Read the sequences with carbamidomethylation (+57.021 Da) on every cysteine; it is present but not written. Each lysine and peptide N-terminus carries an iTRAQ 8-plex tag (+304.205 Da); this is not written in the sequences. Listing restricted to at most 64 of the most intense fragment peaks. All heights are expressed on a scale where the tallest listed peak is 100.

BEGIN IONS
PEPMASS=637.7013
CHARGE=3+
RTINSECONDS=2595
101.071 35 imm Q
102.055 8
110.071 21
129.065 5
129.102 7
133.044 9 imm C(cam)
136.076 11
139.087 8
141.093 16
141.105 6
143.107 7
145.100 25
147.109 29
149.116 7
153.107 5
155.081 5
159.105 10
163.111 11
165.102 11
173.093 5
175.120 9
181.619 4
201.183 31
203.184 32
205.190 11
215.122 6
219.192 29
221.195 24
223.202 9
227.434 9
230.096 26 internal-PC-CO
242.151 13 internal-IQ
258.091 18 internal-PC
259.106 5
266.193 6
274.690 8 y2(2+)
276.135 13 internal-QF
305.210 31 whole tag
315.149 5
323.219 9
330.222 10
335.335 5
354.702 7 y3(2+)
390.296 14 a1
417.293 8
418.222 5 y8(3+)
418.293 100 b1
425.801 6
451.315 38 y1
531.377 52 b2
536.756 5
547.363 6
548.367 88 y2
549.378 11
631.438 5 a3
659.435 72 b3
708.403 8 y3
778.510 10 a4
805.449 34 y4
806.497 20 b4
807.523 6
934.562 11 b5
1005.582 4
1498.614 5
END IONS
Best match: IIQFQATPCPK
Confidence: 0.99
Modified residues: only the fixed ones; Theoretical neutral mass: 1910.0909 Da; Precursor mass error: -4.6 ppm; Bonds covered: 9 of 10; Stretches of unproven order: A6-T7

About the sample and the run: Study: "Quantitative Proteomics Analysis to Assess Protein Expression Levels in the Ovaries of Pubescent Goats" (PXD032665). Origin (species): Capra hircus. The sample: strain: Anhui white goat; material: ovary; itraq mix: prepubertal and pubertal ovaries. The digest was prepared with trypsin. The data come from Q Exactive HF.